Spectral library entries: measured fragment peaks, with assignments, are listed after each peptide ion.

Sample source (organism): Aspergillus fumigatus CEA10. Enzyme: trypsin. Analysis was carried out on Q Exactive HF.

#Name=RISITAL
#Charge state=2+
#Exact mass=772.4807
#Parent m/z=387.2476
mass  Intensity  label
120.08  33
131.12  53
132.10  77  y1
140.08  11
145.10  8
157.11  6
157.13  7
169.39  6
172.94  7
175.12  28
197.13  6
197.57  5
198.51  6
203.14  25  y2
208.10  17
214.15  7
225.12  13
225.17  11
242.15  25
244.22  6
255.15  57
272.17  40
277.67  6
323.12  6
339.21  6  b3-18
345.77  5
346.71  5
357.22  31  b3
402.21  8
419.24  29
442.31  18  a4
470.31  24  b4
527.33  21
532.32  100
543.36  16  a5
553.34  55  b5-18
570.37  9
571.36  34  b5
598.36  9
614.40  62  a6
642.39  25  b6
643.36  36
660.38  21
Confidence: strong, 95%

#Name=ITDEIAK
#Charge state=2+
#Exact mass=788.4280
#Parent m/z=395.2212
mass  Intensity  label
129.10  20  y1-18
130.09  9  y1-17
142.12  21
147.11  25  y1
149.02  8
150.18  8
155.96  6
158.51  6
187.14  38  a2
200.14  8  y2-18
203.12  12
215.14  13  b2
217.08  42
217.82  19
218.15  61  y2
239.97  9
245.08  31
278.85  15
285.87  12
286.88  43
288.86  12
301.86  9
303.88  27
304.89  20
306.87  11
319.87  100
328.11  8  int(TDE-18)
331.23  22  y3
346.12  68  int(TDE)
358.16  14  int(DEI)
379.86  9
382.84  10
397.87  17
400.85  9
417.17  8
460.28  12  y4
485.22  8
575.30  22  y5
676.35  77  y6
Confidence: very strong, 99%

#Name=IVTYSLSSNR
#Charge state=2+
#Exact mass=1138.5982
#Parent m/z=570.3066
mass  Intensity  label
120.08  28
129.07  3
129.10  15
130.09  8
136.08  35  imm(Y)
145.06  3
147.11  13
158.09  9  y1-17
159.08  11
168.08  5
169.10  3
169.13  4
173.13  12  int(VT-28)
175.12  36  y1
178.56  3
183.11  5  int(VT-18)
185.16  100  a2
187.07  6
192.10  4
201.12  18  int(VT)
202.08  4  int(SN)
204.13  4
212.10  4
213.16  44  b2
215.14  5
218.81  6
232.14  4
233.09  3
237.12  41  int(TY-28)
249.16  3
251.10  16  int(YS)
255.11  4
265.12  10  int(TY)
270.15  4
272.13  9  y2-17
274.19  3
296.20  13  b3-18
303.11  5
304.22  11
314.21  10  b3
334.14  8  int(TYS-18)
345.23  4
352.15  5  int(TYS)
359.17  5  y3-17
372.22  4
376.19  8  y3
382.17  4
383.16  3
446.20  5  y4-17
463.23  24  y4
561.33  3
576.31  20  y5
663.34  67  y6
687.38  3
808.40  4  y7-18
826.41  35  y7
873.30  4
883.43  5
909.44  9  y8-18
910.42  7  y8-17
927.45  96  y8
937.44  4
1026.52  12  y9
1027.54  4
Confidence: very strong, 99%

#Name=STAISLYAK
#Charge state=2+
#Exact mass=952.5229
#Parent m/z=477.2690
mass  Intensity  label
120.08  30
129.10  44  y1-18
130.09  32  y1-17
136.08  53  imm(Y)
143.08  58
145.10  20  int(TA-28)
147.11  44  y1
151.21  6
157.13  22  int(AI-28)
161.09  54  a2
171.08  100  b2-18
173.09  12  int(TA)
173.13  16
175.12  23
177.84  7
185.13  16  int(AI)
186.86  6
189.09  30  b2
189.11  6
201.12  25  y2-17
215.02  7
216.05  12
216.08  14
218.15  42  y2
242.11  49  b3-18
254.15  26  int(AIS-18)
272.16  18  int(AIS)
296.20  12
364.19  26  y3-17
367.23  12
381.21  42  y3
435.22  12  int(SLYA)
438.41  7
459.17  16
472.75  7
494.29  9  y4
563.33  10
581.33  51  y5
634.37  13
694.41  31  y6
765.45  29  y7
970.93  7
Confidence: very strong, 99%

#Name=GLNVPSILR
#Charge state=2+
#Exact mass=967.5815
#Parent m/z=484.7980
mass  Intensity  label
129.10  13
130.09  11
143.12  59  a2
147.11  10
171.11  28  b2
175.12  22  y1
182.34  9
186.12  21  int(NV-28)
195.45  10
201.13  13
214.12  10  int(NV)
229.13  16
238.12  10
285.16  23  b3
298.18  13  int(PSI)
585.37  100  y5
798.48  18  y7
Confidence: very strong, 98%